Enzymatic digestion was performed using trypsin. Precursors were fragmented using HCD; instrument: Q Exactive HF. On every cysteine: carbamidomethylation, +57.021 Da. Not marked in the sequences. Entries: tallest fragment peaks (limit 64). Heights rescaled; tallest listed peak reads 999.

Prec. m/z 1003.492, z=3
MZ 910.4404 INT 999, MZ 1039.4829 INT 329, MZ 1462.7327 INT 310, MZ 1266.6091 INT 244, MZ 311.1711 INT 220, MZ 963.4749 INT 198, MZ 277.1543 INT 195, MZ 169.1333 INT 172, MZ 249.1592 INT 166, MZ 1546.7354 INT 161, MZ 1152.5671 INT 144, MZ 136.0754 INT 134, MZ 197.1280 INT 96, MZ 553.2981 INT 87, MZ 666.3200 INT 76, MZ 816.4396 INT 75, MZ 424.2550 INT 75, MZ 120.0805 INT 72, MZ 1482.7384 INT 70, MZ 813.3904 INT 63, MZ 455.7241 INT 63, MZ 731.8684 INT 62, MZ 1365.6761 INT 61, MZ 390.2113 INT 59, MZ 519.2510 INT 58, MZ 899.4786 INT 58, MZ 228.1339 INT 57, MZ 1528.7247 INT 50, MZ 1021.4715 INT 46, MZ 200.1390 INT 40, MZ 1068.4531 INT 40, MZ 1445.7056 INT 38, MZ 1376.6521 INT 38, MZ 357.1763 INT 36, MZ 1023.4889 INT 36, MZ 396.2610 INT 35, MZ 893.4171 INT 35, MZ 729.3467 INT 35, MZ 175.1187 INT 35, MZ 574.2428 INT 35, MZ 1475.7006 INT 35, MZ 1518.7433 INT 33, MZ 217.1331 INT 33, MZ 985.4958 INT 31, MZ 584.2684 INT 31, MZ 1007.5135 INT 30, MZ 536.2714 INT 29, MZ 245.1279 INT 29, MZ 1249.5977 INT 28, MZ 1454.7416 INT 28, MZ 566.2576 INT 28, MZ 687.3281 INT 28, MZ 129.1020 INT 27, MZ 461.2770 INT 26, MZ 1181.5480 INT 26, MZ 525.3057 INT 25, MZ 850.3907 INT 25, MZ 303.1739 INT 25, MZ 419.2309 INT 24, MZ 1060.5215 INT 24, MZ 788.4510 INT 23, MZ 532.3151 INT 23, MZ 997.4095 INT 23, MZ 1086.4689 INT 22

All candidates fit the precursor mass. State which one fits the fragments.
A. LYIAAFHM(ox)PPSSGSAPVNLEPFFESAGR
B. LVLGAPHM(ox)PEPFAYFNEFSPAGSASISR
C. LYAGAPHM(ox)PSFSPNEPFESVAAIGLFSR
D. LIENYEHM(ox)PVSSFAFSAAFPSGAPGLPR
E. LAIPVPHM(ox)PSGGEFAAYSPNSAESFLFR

Answer: A
Counting the matched b and y ions gives 23 for A, 1 for B, 2 for C, 1 for D and 1 for E.

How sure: 0.99
Interpreted peaks: 120.0805: imm F, 136.0754: imm Y, 169.1333: internal-PV-CO, 175.1187: y1, 197.1280: internal-PV, 200.1390: internal-NL-CO, 217.1331: internal-PF-CO, 228.1339: internal-NL, 245.1279: internal-PF, 249.1592: a2, 277.1543: b2, 303.1739: y3, 311.1711: internal-PVN, 357.1763: internal-NLE, 390.2113: y4, 419.2309: internal-YIAA, 424.2550: internal-PVNL, 455.7241: y8++, 461.2770: b4, 519.2510: y5, 532.3151: b5, 553.2981: internal-PVNLE, 666.3200: y6, 729.3467: b14-H2O++, 731.8684: y13++, 813.3904: y7, 816.4396: b7, 893.4171: y8-NH3, 899.4786: b8-CH4SO, 910.4404: y8, 963.4749: b8, 985.4958: b19++, 1021.4715: y9-H2O, 1039.4829: y9, 1060.5215: b9, 1152.5671: y10, 1266.6091: y11, 1365.6761: y12, 1445.7056: y13-NH3, 1462.7327: y13, 1475.7006: b14, 1482.7384: b15-CH4SO, 1518.7433: a15, 1528.7247: b15-H2O, 1546.7354: b15